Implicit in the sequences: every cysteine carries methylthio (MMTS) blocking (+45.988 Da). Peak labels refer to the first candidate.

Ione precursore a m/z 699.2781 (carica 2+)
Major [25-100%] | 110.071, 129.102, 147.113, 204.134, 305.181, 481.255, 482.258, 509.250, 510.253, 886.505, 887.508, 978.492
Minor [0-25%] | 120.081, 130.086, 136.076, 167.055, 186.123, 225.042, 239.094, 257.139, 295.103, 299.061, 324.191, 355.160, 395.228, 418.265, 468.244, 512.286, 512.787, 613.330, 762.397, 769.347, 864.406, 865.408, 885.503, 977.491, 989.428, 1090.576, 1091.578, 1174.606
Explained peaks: 120.081 [immonium F], 136.076 [immonium Y], 769.347 [y6], 989.428 [y8]
Candidates, best first:
#1 TGTCGYCGLQFR 60%
Neutral mass: 1396.542 Da

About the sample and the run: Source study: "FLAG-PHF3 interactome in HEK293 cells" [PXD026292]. The sample was obtained from Homo sapiens. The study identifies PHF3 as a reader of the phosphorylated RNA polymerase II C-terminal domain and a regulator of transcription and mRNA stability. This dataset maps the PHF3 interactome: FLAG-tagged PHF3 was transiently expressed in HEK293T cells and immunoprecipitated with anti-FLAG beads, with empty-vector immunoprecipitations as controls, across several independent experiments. Enzyme: trypsin. Precursors were fragmented using HCD; instrument: Q Exactive.